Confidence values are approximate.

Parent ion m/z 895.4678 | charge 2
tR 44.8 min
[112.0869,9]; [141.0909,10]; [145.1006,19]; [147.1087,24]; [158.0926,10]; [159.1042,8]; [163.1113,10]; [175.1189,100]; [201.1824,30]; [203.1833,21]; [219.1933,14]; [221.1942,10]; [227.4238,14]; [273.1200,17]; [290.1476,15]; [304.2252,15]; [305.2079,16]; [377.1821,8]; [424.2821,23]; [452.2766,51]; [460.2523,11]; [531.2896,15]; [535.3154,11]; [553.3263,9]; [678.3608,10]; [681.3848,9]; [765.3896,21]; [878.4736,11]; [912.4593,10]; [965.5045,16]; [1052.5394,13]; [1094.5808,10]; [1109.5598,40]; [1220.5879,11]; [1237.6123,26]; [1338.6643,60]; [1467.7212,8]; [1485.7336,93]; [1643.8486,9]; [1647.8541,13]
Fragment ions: 175.1189 y1 | 290.1476 y2 | 460.2523 y4 | 531.2896 y5 | 678.3608 y6 | 765.3896 y7 | 878.4736 y8 | 965.5045 y9 | 1052.5394 y10 | 1109.5598 y11 | 1237.6123 y12 | 1338.6643 y13 | 452.2766 b1 | 553.3263 b2 | 681.3848 b3 | 158.0926 y1-NH3 | 273.1200 y2-NH3 | 1220.5879 y12-NH3 | 535.3154 b2-H2O | 1094.5808 b8-H2O | 424.2821 a1 | 377.1821 SFAA internal | 112.0869 immonium R-NH3
Shortlist:
- [iTRAQ8plex]-FTQGSSLSFAAVDR | 0.99
PTMs: an iTRAQ 8-plex tag on the N-terminus | Precursor mass error: -5.7 ppm | Share of listed intensity explained: 61% | Backbone bonds with an ion: 12 of 13 | Precursor neutral mass: 1788.921 Da | Stretches of unproven order: A11-V12

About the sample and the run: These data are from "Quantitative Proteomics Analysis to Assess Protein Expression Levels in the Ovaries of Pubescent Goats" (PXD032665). The sample derives from Capra hircus. Sample details: strain: Anhui white goat; material: ovary; itraq mix: prepubertal and pubertal ovaries. Digestion was done with trypsin. MS used: Q Exactive HF.